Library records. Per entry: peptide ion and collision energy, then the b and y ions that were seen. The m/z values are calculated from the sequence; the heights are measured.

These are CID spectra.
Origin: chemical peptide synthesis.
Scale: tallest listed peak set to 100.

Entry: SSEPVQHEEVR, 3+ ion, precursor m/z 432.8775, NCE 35
[175.071, 11] = b2
[274.187, 3] = y2
[304.114, 5] = b3
[335.169, 3] = y5++
[399.199, 3] = y6++
[448.733, 3] = y7++
[497.259, 100] = y8++
[512.223, 1] = b9++
[561.781, 67] = y9++
[605.297, 7] = y10++

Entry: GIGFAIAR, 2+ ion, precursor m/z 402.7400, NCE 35
[171.113, 26] = b2
[175.119, 9] = y1
[228.134, 7] = b3
[246.156, 9] = y2
[289.176, 1] = y5++
[317.687, 5] = y6++
[359.240, 15] = y3
[374.229, 2] = y7++
[375.203, 24] = b4
[430.277, 38] = y4
[446.240, 12] = b5
[559.324, 7] = b6
[577.346, 9] = y5
[630.361, 3] = b7
[634.367, 100] = y6

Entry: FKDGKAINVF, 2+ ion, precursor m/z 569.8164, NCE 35
[166.086, 2] = y1
[265.155, 8] = y2
[276.171, 25] = b2
[379.198, 4] = y3
[391.198, 14] = b3
[437.743, 6] = b8++
[448.219, 3] = b4
[487.277, 100] = b9++
[492.282, 3] = y4
[496.282, 12] = y9++
[563.319, 1] = y5
[576.314, 5] = b5
[647.351, 3] = b6
[691.414, 1] = y6
[748.435, 20] = y7
[760.435, 30] = b7
[863.462, 61] = y8
[874.478, 12] = b8
[973.547, 8] = b9

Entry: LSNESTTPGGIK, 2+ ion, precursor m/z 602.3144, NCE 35
[201.123, 5] = b2
[260.197, 1] = y2
[315.166, 4] = b3
[317.218, 1] = y3
[374.240, 3] = y4
[380.714, 2] = y8++
[444.209, 37] = b4
[445.235, 6] = y9++
[471.293, 81] = y5
[502.256, 50] = y10++
[531.241, 14] = b5
[545.772, 16] = y11++
[572.340, 37] = y6
[632.289, 5] = b6
[673.388, 44] = y7
[733.336, 15] = b7
[760.420, 100] = y8
[887.411, 2] = b9
[889.463, 22] = y9
[944.432, 3] = b10
[1003.505, 28] = y10
[1057.516, 8] = b11
[1090.537, 6] = y11

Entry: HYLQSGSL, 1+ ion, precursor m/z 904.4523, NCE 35
[301.130, 43] = b2
[363.187, 12] = y4
[414.214, 22] = b3
[491.246, 16] = y5
[542.272, 77] = b4
[604.330, 58] = y6
[629.304, 40] = b5
[686.326, 36] = b6
[767.393, 16] = y7
[773.358, 100] = b7

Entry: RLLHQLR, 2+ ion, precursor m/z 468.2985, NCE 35
[175.119, 63] = y1
[260.671, 3] = b4++
[270.192, 6] = b2
[277.164, 12] = y4++
[288.203, 10] = y2
[324.701, 88] = b5++
[333.706, 6] = y5++
[381.243, 40] = b6++
[383.277, 30] = b3
[390.248, 21] = y6++
[416.262, 21] = y3
[520.335, 49] = b4
[553.320, 33] = y4
[648.394, 40] = b5
[666.405, 51] = y5
[761.478, 100] = b6
[779.489, 82] = y6

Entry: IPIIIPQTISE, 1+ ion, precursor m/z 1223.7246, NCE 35
[437.312, 12] = b4
[449.224, 1] = y4
[550.396, 16] = b5
[674.336, 100] = y6
[775.508, 4] = b7
[787.420, 13] = y7
[876.555, 12] = b8
[900.504, 5] = y8
[989.639, 34] = b9
[1076.671, 6] = b10
[1110.641, 2] = y10

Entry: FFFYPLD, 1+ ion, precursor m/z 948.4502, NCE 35
[295.144, 10] = b2
[344.182, 100] = y3
[442.213, 72] = b3
[507.245, 22] = y4
[605.276, 61] = b4
[654.313, 36] = y5
[702.329, 24] = b5
[801.382, 15] = y6
[815.413, 81] = b6

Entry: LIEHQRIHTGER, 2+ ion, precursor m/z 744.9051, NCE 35
[304.162, 1] = y2
[361.183, 5] = y3
[445.764, 2] = b7++
[462.231, 10] = y4
[493.277, 6] = b4
[498.770, 2] = y8++
[514.293, 3] = b8++
[564.817, 3] = b9++
[567.300, 100] = y9++
[593.328, 7] = b10++
[599.290, 21] = y5
[621.336, 8] = b5
[631.821, 8] = y10++
[657.849, 15] = b11++
[688.363, 3] = y11++
[712.374, 28] = y6
[777.437, 16] = b6
[868.475, 2] = y7
[890.521, 10] = b7
[996.533, 1] = y8
[1027.580, 15] = b8
[1185.649, 3] = b10
[1314.691, 37] = b11

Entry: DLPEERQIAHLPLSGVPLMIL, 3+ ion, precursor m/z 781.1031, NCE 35
[245.186, 3] = y2
[455.214, 3] = b4
[586.363, 18] = y5
[700.370, 69] = b12++
[737.447, 100] = y14++
[756.912, 3] = b13++
[800.428, 1] = b14++
[829.485, 1] = y8
[878.473, 46] = b16++
[879.527, 63] = y16++
[983.541, 46] = b18++
[1049.062, 73] = b19++
[1057.096, 3] = y19++
[1105.604, 15] = b20++